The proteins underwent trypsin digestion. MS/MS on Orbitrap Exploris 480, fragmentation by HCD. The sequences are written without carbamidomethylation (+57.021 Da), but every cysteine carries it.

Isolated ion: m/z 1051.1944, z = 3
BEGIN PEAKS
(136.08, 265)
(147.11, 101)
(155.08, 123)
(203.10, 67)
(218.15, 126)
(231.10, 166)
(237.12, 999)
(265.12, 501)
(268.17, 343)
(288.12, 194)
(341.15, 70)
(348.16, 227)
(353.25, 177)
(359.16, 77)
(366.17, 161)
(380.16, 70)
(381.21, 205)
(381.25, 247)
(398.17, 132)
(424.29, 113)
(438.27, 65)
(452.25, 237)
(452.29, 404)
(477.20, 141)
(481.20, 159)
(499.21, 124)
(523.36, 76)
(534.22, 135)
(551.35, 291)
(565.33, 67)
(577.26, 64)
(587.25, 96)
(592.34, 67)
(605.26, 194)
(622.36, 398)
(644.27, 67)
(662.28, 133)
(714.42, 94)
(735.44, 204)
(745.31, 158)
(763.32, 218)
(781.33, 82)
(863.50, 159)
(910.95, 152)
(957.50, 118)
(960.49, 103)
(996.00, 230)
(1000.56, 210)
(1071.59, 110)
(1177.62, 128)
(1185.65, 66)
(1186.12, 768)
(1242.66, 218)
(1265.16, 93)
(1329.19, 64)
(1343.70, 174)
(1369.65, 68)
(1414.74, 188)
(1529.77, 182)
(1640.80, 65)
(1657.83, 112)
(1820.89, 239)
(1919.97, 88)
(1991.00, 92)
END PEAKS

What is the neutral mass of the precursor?
3150.561 Da, where the mass equals 3 times (m/z − 1.00728).

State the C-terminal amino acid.
It is lysine (K).

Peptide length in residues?
31 amino acid residues.

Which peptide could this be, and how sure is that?
TYTEGAGTPGLIAVYQDATGNAHQIGLAYAK (0.99)

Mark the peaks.
mz,ion
147.11,y_1+
218.15,y_2+
381.21,y_3+
452.25,y_4+
565.33,y_5+
622.36,y_6+
735.44,y_7+
863.50,y_8+
1000.56,y_9+
1071.59,y_10+
1242.66,y_12+
1343.70,y_13+
1414.74,y_14+
1529.77,y_15+
1657.83,y_16+
1820.89,y_17+
910.95,y_17++
1919.97,y_18+
960.49,y_18++
1991.00,y_19+
996.00,y_19++
1186.12,y_23++
1265.16,y_25++
1329.19,y_27++
265.12,b_2+
366.17,b_3+
781.33,b_8+
1640.80,y_16-NH3+
1177.62,y_23-NH3++
348.16,b_3-H2O+
477.20,b_4-H2O+
534.22,b_5-H2O+
605.26,b_6-H2O+
662.28,b_7-H2O+
763.32,b_8-H2O+
237.12,a_2+
155.08,internal PG
203.10,internal TE-CO
231.10,internal TE
268.17,internal PGL
288.12,internal TEG
359.16,internal TEGA
381.25,internal PGLI
452.29,internal PGLIA
551.35,internal PGLIAV
136.08,Y immonium

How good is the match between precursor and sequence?
The error is -0.3 ppm, given a calculated m/z of 1051.1947.

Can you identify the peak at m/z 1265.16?
The ion y_25++ accounts for m/z 1265.16: the last 25 residues (GTPGLIAVYQDATGNAHQIGLAYAK), charge 2+.